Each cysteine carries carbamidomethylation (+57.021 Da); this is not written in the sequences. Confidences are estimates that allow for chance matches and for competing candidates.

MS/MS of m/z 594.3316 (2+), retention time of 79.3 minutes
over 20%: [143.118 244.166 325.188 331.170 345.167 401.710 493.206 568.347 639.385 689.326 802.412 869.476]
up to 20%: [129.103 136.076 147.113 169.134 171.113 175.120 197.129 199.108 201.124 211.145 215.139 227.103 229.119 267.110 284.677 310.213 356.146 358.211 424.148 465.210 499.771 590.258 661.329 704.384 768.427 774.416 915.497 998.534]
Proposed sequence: LDAALVELESK (fairly confident, 90%)
PTMs: none
Formula: C52H90N12O19
Theoretical neutral mass: 1186.6445 Da
Precursor mass error: +3.5 ppm
Share of listed intensity explained: 7%
Protein's organism: Bombyx mori
Labelled peaks:
m/z 229.119: b2
m/z 201.124: a2
m/z 129.103: y1-H2O
m/z 147.113: y1
m/z 704.384: y6

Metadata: The sample analysed here came from Bombyx mori. Conditions of this sample: material: whole animal; time: pupa, day 3 post-pupation; stage: pupa. Cleavage enzyme: trypsin. The measurements used Orbitrap Exploris 480 as the mass spectrometer and HCD for fragmentation.